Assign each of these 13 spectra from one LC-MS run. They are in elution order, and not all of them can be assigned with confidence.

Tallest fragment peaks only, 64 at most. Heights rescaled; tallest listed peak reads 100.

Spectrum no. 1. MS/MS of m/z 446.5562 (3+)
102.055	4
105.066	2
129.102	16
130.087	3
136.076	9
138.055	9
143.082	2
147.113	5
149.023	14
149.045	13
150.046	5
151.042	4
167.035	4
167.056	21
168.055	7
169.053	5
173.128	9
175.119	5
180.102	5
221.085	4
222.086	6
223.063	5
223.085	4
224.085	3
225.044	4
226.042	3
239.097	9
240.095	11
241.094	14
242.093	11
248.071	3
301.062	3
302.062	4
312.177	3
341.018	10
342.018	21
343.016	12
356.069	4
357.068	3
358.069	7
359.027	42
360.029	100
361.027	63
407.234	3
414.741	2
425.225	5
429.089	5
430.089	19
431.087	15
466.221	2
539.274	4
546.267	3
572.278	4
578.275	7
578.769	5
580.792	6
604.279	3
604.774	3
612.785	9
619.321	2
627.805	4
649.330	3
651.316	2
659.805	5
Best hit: IM(+15.99)KDGQNQM(+15.99)LK
Certainty: 90%
Mass error: -0.8 ppm | Observed mass: 1336.647 Da | Residues the ladder does not order: K3-Q6, N7-Q8, M9-L10
Fragment matches: y1-H2O (129.102), y1-NH3 (130.087), y1 (147.113), y3 (407.234), prec-CH4SO^3+ (425.225), b8^2+ (466.221), y9^2+ (539.274), y10-CH4SO^2+ (580.792), y10-NH3^2+ (604.279), y10^2+ (612.785), y5 (649.330)

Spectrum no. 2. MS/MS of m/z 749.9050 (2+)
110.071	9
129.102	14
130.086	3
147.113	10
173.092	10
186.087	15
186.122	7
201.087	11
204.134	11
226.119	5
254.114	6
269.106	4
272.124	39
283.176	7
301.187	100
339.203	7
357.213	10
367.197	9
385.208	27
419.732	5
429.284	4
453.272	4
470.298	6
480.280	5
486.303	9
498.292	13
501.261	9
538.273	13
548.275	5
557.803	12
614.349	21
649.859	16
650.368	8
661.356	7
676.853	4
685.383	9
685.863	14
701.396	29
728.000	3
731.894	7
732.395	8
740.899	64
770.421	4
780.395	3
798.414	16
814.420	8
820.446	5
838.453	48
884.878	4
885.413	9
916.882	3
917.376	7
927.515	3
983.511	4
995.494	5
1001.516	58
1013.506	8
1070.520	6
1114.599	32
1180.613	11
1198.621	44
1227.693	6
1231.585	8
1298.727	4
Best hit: EAALLYHSQGKPGK
Certainty: 99%
Mass error: +1.0 ppm | Observed mass: 1497.795 Da | Residues the ladder does not order: S8-Q9
Fragment matches: imm. H (110.071), y1-H2O (129.102), y1-NH3 (130.086), y1 (147.113), a2 (173.092), internal QG (186.087), y2-H2O (186.122), b2 (201.087), y2 (204.134), b3-H2O (254.114), b3 (272.124), y3-H2O (283.176), y3 (301.187), a4 (357.213), b4-H2O (367.197), b4 (385.208), y8^2+ (419.732), y4 (429.284), a5 (470.298), b5-H2O (480.280), y5 (486.303), b5 (498.292), y9^2+ (501.261), y10^2+ (557.803), y11^2+ (614.349), y12^2+ (649.859), b6 (661.356), b13^2+ (676.853), y13^2+ (685.383), y7 (701.396), prec-H2O^2+ (740.899), a7 (770.421), b7 (798.414), y8-H2O (820.446), y8 (838.453), y9-H2O (983.511), b9-H2O (995.494), y9 (1001.516), b9 (1013.506), b10 (1070.520), y10 (1114.599), b11-H2O (1180.613), b11 (1198.621), y11 (1227.693), y12 (1298.727)

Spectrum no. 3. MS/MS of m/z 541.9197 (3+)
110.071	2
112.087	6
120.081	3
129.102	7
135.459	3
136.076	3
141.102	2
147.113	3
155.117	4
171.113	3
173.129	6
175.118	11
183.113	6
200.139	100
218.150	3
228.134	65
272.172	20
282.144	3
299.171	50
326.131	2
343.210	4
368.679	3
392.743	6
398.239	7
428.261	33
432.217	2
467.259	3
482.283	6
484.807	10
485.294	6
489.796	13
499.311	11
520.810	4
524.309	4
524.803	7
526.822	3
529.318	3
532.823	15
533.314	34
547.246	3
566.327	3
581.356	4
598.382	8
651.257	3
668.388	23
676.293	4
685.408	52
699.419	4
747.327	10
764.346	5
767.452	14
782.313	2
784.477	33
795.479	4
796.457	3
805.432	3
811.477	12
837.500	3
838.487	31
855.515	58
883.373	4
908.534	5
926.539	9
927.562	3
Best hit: AM(+15.99)REM(+15.99)ILAEDAEGR
Certainty: 90%
Mass error: -1.2 ppm | Observed mass: 1622.737 Da | Residues the ladder does not order: A1-M5, A11-G13
Fragment matches: imm. R-NH3 (112.087), y1 (175.118), b5^2+ (326.131), y4 (432.217), y5 (547.246), b5 (651.257), y6 (676.293), y7 (747.327), b6 (764.346)
Probable co-eluting peptide: NIAVSVARPR (2+), giving b2 (228.134), y2 (272.172), b3 (299.171), b4 (398.239), y4 (499.311), y6 (685.408), y7 (784.477), b8 (811.477), y8 (855.515), b9 (908.534)

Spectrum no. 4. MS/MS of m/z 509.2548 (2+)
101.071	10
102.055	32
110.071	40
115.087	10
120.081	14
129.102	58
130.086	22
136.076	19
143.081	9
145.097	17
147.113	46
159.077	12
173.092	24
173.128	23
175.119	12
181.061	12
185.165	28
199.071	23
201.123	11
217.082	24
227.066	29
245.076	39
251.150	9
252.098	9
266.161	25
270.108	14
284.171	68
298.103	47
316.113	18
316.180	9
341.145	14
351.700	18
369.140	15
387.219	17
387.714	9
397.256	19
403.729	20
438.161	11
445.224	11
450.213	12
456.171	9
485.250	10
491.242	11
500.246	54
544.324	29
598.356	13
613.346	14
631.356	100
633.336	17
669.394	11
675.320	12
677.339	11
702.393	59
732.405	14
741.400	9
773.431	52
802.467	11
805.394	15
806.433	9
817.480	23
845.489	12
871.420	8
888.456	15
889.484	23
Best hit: EDAASFIHK
Certainty: 99%
Mass error: +2.3 ppm | Observed mass: 1016.495 Da | Residues the ladder does not order: none
Fragment matches: a1 (102.055), imm. H (110.071), internal AA-CO (115.087), imm. F (120.081), y1-H2O (129.102), y1-NH3 (130.086), internal AA (143.081), y1 (147.113), internal AS (159.077), a2 (217.082), b2-H2O (227.066), b2 (245.076), internal IH (251.150), y2-H2O (266.161), y2 (284.171), b3-H2O (298.103), b3 (316.113), y5^2+ (316.180), y6^2+ (351.700), b4-H2O (369.140), y7^2+ (387.219), y3 (397.256), b5-H2O (456.171), internal SFIH (485.250), prec-H2O^2+ (500.246), y4 (544.324), y5-H2O (613.346), y5 (631.356), y6 (702.393), y7 (773.431), y8 (888.456)

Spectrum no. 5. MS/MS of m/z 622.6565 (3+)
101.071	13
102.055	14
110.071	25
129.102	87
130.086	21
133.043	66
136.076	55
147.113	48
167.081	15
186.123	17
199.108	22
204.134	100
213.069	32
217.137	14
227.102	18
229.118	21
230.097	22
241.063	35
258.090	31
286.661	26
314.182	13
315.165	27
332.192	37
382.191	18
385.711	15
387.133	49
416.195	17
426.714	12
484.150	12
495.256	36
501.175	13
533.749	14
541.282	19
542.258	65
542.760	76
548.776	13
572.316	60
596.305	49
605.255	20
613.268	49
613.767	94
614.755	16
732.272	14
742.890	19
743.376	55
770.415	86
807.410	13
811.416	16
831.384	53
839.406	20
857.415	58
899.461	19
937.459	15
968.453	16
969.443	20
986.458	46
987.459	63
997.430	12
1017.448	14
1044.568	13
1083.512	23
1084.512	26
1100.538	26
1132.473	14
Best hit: MLHGLSEAKEPTPASAAR
Certainty: 90%
Mass error: +0.6 ppm | Observed mass: 1864.948 Da | Residues the ladder does not order: M1-L2, G4-A8, P11-T12, P13-R18
Fragment matches: imm. E (102.055), imm. H (110.071), a2 (217.137), y6^2+ (286.661), b3 (382.191), y8^2+ (385.711), y11-NH3^2+ (541.282), b10^2+ (548.776), y6 (572.316), y15^2+ (742.890), y8 (770.415), y16^2+ (811.416), b8 (839.406), y9 (899.461)
Probable co-eluting peptide: C(+57.02)PENFTYQGK (2+), giving y1 (147.113), y2 (204.134), b2 (258.090), y3 (332.192), b3 (387.133), y4 (495.256), b4 (501.175), y5 (596.305), y6 (743.376), y7 (857.415), y8 (986.458), y9 (1083.512)

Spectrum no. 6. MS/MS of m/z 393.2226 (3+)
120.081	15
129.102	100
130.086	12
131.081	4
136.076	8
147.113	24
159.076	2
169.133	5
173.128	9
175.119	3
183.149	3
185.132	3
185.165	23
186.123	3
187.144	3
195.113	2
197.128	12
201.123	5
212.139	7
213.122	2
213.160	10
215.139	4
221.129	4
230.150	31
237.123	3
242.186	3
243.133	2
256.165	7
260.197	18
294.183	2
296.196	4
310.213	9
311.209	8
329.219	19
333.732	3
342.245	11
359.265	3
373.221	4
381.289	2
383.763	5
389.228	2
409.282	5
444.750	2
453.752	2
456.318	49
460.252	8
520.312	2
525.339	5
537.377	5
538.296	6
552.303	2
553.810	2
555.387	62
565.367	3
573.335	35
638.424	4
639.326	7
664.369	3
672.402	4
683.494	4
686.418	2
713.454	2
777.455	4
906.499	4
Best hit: ASLEIEKLM(+15.99)K
Certainty: 65%
Close rivals: ASLELEKLM(+15.99)K, probability 20%
Leucine and isoleucine cannot be told apart here.
Observed mass: 1176.646 Da
Fragment matches, assuming the first: y1-H2O (129.102), y1-NH3 (130.086), a2 (131.081), y1 (147.113), b2 (159.076), y2-CH4SO (230.150), y6^2+ (389.228), y7-H2O^2+ (444.750), y7^2+ (453.752), y9^2+ (553.810), y5 (664.369), y6-CH4SO (713.454), y6 (777.455), y7 (906.499)

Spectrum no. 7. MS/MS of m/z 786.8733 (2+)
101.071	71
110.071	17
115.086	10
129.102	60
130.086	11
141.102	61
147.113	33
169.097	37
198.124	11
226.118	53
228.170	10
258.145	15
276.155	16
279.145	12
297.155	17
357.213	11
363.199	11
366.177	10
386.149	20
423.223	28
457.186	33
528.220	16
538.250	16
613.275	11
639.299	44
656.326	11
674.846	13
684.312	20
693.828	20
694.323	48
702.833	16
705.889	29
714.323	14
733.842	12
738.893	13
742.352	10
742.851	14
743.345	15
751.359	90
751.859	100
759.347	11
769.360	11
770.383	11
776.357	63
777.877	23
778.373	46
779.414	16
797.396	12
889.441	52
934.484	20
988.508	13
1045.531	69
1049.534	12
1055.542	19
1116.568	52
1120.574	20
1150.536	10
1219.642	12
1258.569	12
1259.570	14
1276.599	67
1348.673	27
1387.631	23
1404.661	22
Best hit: APQC(+57.02)AGVIHTDFEK
Certainty: 90%
Mass error: -5.2 ppm | Observed mass: 1571.732 Da | Residues the ladder does not order: none
Fragment matches: imm. Q (101.071), imm. H (110.071), y1-H2O (129.102), y1-NH3 (130.086), a2 (141.102), y1 (147.113), b2 (169.097), internal PQ-CO (198.124), internal PQ (226.118), y2-H2O (258.145), y2 (276.155), b3-H2O (279.145), b3 (297.155), internal PQC(+57.02) (386.149), y3 (423.223), b4 (457.186), b5 (528.220), y4 (538.250), internal PQC(+57.02)AGV (613.275), y5 (639.299), b7 (684.312), y12-H2O^2+ (693.828), y12-NH3^2+ (694.323), y12^2+ (702.833), y13-H2O^2+ (742.352), y13-NH3^2+ (742.851), y13^2+ (751.359), y13^2+ isotope (751.859), y6 (776.357), prec-H2O^2+ (777.877), b8 (797.396), y7 (889.441), y8 (988.508), y9 (1045.531), y10 (1116.568), b11 (1150.536), y11-NH3 (1259.570), y11 (1276.599), y12-NH3 (1387.631), y12 (1404.661)

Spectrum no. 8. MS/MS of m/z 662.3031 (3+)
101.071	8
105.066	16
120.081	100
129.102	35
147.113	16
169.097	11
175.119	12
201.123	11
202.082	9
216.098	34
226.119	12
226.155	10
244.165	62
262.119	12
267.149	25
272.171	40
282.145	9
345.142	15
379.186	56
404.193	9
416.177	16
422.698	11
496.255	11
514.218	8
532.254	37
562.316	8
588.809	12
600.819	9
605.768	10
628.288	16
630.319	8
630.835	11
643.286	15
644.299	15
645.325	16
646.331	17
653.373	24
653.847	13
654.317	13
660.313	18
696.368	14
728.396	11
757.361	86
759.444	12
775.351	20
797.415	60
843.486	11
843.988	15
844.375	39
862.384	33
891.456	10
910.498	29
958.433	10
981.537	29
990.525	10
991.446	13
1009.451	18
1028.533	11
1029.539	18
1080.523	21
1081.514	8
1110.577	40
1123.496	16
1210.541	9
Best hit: EPAPHNFSFNSPQGAC(+57.02)PK
Certainty: 99%
Mass error: -1.1 ppm | Observed mass: 1983.887 Da | Residues the ladder does not order: E1-A3, P4-H5, N6-F9, Q13-A15
Fragment matches: imm. Q (101.071), imm. F (120.081), y1-H2O (129.102), y1 (147.113), internal PA (169.097), internal NS (202.082), internal PQ (226.119), y2-H2O (226.155), y2 (244.165), internal NF (262.119), y7^2+ (379.186), y3 (404.193), y8^2+ (422.698), b5 (532.254), b11-H2O^2+ (605.768), b6-H2O (628.288), y6-NH3 (643.286), y6 (660.313), y7 (757.361), b7-H2O (775.351), y15^2+ (844.375), b8-H2O (862.384), y9 (958.433), b9-H2O (1009.451), b10-H2O (1123.496), b11-H2O (1210.541)

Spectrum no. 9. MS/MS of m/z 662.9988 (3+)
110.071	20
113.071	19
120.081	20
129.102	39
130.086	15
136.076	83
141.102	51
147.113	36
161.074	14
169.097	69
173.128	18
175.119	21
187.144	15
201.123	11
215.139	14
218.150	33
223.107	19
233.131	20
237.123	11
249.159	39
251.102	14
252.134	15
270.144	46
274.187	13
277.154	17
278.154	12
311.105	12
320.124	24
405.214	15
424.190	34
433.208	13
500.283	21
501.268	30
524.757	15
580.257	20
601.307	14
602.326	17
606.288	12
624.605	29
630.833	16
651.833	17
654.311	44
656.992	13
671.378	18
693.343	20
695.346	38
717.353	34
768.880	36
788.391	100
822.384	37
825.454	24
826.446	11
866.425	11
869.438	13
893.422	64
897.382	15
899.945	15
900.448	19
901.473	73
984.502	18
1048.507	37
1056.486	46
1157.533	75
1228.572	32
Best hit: YSSLFSTGGDETLKPADAK
Certainty: 90%
Mass error: +8.2 ppm | Observed mass: 1985.975 Da | Residues the ladder does not order: Y1-S2, S3-L4, G8-K14, P15-D17
Fragment matches: imm. F (120.081), y1-H2O (129.102), y1-NH3 (130.086), imm. Y (136.076), y1 (147.113), y2-NH3 (201.123), y2 (218.150), a2 (223.107), b2 (251.102), b3-H2O (320.124), b4-H2O (433.208), y5 (501.268), y12^2+ (601.307), y13^2+ (651.833), prec-H2O^3+ (656.992), y14^2+ (695.346), y15^2+ (768.880)
Probable co-eluting peptide: LYM(+15.99)IADNDVVR (2+), giving y1 (175.119), y2 (274.187), b2 (277.154), b3 (424.190), y5 (602.326), y6 (717.353), y7 (788.391), y8 (901.473), y9 (1048.507)

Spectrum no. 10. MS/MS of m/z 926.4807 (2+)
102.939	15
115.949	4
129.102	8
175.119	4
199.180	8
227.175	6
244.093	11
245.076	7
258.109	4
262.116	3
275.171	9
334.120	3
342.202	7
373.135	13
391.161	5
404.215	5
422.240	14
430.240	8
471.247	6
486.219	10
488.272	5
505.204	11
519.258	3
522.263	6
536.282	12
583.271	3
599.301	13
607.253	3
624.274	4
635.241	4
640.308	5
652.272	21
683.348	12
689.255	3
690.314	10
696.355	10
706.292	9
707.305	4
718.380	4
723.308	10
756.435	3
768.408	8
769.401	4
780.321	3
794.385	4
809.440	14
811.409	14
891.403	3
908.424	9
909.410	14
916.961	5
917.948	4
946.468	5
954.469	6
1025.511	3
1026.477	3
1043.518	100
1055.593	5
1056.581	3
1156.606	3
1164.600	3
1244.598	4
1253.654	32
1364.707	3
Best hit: LLDEQPIPPMTNVKGEA
Certainty: 99%
Mass error: +1.1 ppm | Observed mass: 1850.947 Da | Residues the ladder does not order: P9-M10, T11-V13, K14-A17
Fragment matches: a2 (199.180), b2 (227.175), internal DE (245.076), y3-H2O (258.109), b3 (342.202), internal DEQ (373.135), y4 (404.215), b4 (471.247), internal LDEQ (486.219), y10^2+ (522.263), b5 (599.301), internal PPMTNV (640.308), b6 (696.355), y7 (718.380), b7 (809.440), y9 (946.468), y10-H2O (1025.511), y10 (1043.518), y11 (1156.606), y12 (1253.654)

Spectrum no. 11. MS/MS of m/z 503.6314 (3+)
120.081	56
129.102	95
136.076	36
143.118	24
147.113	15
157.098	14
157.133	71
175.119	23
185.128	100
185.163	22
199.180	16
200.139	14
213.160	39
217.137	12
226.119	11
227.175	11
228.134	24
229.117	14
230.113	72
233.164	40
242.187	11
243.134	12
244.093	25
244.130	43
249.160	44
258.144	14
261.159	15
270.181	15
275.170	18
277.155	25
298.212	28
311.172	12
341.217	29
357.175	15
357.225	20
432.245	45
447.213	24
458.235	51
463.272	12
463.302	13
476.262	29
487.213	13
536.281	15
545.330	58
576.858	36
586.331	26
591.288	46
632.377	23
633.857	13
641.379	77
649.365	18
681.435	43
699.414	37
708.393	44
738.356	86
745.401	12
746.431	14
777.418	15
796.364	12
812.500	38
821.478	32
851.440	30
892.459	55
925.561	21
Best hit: GGIENLLLLKPGER
Certainty: 99%
Mass error: +0.1 ppm | Observed mass: 1507.872 Da | Residues the ladder does not order: G1-I3, N5-L7, P11-E13
Fragment matches: y1 (175.119), a3 (200.139), b3 (228.134), b4 (357.175), y4 (458.235), y10^2+ (576.858), y5 (586.331), y11-H2O^2+ (632.377), y11^2+ (641.379), y6 (699.414), y7 (812.500)
Probable co-eluting peptide: GVIFDGFPR (2+), giving b2 (157.098), b3 (270.181), y4 (476.262), y5 (591.288), y6 (738.356), y7 (851.440)

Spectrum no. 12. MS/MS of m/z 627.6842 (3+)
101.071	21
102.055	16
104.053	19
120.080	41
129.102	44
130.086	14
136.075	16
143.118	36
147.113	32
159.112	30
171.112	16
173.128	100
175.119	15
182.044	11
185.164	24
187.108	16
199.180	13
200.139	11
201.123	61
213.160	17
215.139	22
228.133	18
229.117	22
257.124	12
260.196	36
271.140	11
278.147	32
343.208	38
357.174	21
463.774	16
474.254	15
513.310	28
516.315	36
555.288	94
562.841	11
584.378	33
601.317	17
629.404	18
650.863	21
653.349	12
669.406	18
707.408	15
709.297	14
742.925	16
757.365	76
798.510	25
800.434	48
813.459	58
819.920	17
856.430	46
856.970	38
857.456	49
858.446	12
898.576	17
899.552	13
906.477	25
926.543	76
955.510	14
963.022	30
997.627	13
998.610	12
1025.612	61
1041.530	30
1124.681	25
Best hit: FLRPLGEIVVMAPDAPR
Certainty: 90%
Mass error: -1.8 ppm | Observed mass: 1880.031 Da | Residues the ladder does not order: F1-E7, M11-A12, P13-D14, A15-P16
Fragment matches: imm. E (102.055), imm. M (104.053), imm. F (120.080), y1 (175.119), y5^2+ (278.147), y3 (343.208), b8^2+ (463.774), b9^2+ (513.310), y5 (555.288), b10^2+ (562.841), y7 (757.365), b7 (813.459), y8 (856.430), b8 (926.543), y9 (955.510), b9 (1025.612), b10 (1124.681)

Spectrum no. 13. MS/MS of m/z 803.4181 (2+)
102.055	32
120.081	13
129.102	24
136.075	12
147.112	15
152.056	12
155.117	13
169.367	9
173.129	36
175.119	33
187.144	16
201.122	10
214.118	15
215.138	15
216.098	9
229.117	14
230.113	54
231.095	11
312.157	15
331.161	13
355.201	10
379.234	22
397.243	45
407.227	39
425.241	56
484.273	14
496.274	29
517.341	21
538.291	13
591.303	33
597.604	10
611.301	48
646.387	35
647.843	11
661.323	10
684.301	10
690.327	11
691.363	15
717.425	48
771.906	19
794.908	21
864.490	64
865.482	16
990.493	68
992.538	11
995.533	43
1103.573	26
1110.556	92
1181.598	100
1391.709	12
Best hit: (-17.03)-QLSIADMFAETIKR
Certainty: 99%
Mass error: -1.0 ppm | Observed mass: 1604.822 Da | Residues the ladder does not order: Q1-L2, T11-K13
Fragment matches: imm. E (102.055), imm. F (120.081), internal LS-CO (173.129), y1 (175.119), internal TI-CO (187.144), internal LS (201.122), internal TI (215.138), b3 (312.157), a4 (397.243), b4-H2O (407.227), b4 (425.241), b5 (496.274), y4 (517.341), y10^2+ (591.303), b6 (611.301), y5 (646.387), y11^2+ (647.843), y12^2+ (691.363), y6 (717.425), prec-NH3^2+ (794.908), y7 (864.490), y8 (995.533), y9 (1110.556), y10 (1181.598)

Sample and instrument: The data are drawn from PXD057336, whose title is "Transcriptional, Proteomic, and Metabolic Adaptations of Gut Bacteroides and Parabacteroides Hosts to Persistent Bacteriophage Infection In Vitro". Cleaved with trypsin. Measured on Orbitrap Exploris 480 (HCD).